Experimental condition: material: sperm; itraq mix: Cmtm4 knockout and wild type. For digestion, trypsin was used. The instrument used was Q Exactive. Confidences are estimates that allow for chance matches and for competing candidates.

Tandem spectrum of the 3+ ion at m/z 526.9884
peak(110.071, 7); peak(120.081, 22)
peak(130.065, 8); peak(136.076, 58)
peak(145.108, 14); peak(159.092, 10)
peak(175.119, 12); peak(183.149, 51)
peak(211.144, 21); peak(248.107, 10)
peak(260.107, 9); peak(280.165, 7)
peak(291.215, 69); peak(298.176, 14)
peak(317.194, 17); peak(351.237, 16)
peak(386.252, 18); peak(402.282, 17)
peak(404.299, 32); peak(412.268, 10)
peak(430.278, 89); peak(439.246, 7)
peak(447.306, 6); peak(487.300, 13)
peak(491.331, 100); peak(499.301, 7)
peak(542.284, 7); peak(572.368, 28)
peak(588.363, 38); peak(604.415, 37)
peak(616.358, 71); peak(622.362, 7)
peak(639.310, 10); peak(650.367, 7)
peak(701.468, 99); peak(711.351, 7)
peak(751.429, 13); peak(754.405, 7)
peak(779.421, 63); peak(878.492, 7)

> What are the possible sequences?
{"(+144.10)-ATLWYVPLSLK(+144.10)": "99%"}

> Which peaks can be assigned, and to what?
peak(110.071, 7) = ?; peak(120.081, 22) = ?
peak(130.065, 8) = ?; peak(136.076, 58) = imm Y
peak(145.108, 14) = intact tag; peak(159.092, 10) = imm W
peak(175.119, 12) = ?; peak(183.149, 51) = int PL-CO
peak(211.144, 21) = int PL; peak(248.107, 10) = ?
peak(260.107, 9) = ?; peak(280.165, 7) = int PLS-H2O
peak(291.215, 69) = y1+; peak(298.176, 14) = int PLS
peak(317.194, 17) = b2+; peak(351.237, 16) = y5++
peak(386.252, 18) = ?; peak(402.282, 17) = a3+
peak(404.299, 32) = y2+; peak(412.268, 10) = b3-H2O+
peak(430.278, 89) = b3+; peak(439.246, 7) = ?
peak(447.306, 6) = ?; peak(487.300, 13) = ?
peak(491.331, 100) = y3+; peak(499.301, 7) = ?
peak(542.284, 7) = ?; peak(572.368, 28) = ?
peak(588.363, 38) = a4+; peak(604.415, 37) = y4+
peak(616.358, 71) = b4+; peak(622.362, 7) = ?
peak(639.310, 10) = ?; peak(650.367, 7) = ?
peak(701.468, 99) = y5+; peak(711.351, 7) = ?
peak(751.429, 13) = a5+; peak(754.405, 7) = ?
peak(779.421, 63) = b5+; peak(878.492, 7) = b6+

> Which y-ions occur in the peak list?
y1, y2, y3, y4 and y5.